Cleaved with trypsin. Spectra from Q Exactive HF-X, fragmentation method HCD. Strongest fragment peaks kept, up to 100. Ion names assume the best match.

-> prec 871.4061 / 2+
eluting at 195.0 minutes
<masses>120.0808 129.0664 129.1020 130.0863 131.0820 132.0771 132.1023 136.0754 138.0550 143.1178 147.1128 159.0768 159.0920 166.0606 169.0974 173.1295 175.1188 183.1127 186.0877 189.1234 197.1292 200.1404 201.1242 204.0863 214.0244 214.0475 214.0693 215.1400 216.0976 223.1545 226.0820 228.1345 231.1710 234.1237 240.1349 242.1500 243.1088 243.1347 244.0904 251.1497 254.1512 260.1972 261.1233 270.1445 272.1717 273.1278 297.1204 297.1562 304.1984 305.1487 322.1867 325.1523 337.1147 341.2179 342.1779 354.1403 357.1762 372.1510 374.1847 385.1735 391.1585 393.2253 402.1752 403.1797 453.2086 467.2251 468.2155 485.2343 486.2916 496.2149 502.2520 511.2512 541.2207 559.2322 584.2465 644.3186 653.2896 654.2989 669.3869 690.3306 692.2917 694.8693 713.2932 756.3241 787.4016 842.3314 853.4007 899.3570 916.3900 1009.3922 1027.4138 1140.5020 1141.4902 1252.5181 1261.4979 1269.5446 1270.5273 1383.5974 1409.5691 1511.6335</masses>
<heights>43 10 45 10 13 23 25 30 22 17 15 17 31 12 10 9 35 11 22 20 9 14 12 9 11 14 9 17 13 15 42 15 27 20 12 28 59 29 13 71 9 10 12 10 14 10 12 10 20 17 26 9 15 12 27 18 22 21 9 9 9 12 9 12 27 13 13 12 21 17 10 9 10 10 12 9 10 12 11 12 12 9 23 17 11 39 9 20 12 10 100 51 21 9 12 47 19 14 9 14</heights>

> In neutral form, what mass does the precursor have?
Taking the proton mass 1.00728 off the m/z and then multiplying by 2 gives 1740.798 Da.

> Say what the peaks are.
y1 +I (132.1023), y2 +V (231.1710), b2 +LH (251.1497), b3 +A (322.1867), b5 +C(+58.01)T (584.2465), b6 +E (713.2932), b7 +E (842.3314), b8 +G (899.3570), b9 +Q (1027.4138), b10 +L (1140.5020), b11 +E (1269.5446), b12 +N (1383.5974), b12^2 (692.2917), b13 +Q (1511.6335), b13^2 (756.3241), y3-H2O (341.2179), b9-H2O (1009.3922), b11-NH3 (1252.5181), a2 (223.1545), internal-NQV (342.1779), internal-ENQ-H2O (354.1403), internal-LEN (357.1762), internal-ENQ (372.1510), internal-QLEN (485.2343)

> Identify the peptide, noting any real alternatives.
#1 LHAC(+58.01)TEEGQLENQVI	99%

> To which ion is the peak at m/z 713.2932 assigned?
At m/z 713.2932: b6, corresponding to the first 6 residues (LHACTE), charge 1+.

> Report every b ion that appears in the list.
b2, b3, b5, b6, b7, b8, b9, b10, b11, b12 and b13.